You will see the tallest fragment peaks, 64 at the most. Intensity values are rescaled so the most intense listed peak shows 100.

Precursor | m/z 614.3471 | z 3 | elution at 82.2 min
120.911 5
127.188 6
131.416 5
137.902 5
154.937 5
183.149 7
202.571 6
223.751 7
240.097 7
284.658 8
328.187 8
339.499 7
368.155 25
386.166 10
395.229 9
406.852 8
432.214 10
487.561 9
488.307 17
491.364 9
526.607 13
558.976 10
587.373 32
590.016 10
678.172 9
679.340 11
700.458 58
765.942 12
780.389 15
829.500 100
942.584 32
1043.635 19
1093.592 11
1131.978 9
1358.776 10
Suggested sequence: EQQPITTTLELVDIIK, fairly high
Calculated monoisotopic mass: 1840.0193 Da | Intensity explained: 64% | Cleavages seen: 7 of 15 | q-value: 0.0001 | Source protein: Ribosomal RNA small subunit methyltransferase H (rsmH, P60485) | Neutral mass: 1840.019 Da | Order not shown by the fragments: E1-Q3, P4-T7, D13-K16
Peak labels: b2-H2O at 240.097, int LVD at 328.187, b3-H2O at 368.155, b3 at 386.166, y4 at 488.307, y5 at 587.373, b6-H2O at 679.340, y6 at 700.458, b7-H2O at 780.389, y7 at 829.500, y8 at 942.584, y9 at 1043.635

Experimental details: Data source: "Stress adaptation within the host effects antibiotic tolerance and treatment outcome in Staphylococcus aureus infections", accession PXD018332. Taxon: Staphylococcus aureus. Sample details: extract: insoluble protein fraction, trypsin digest. The digestion used trypsin. What were the spectra measured on? Q Exactive.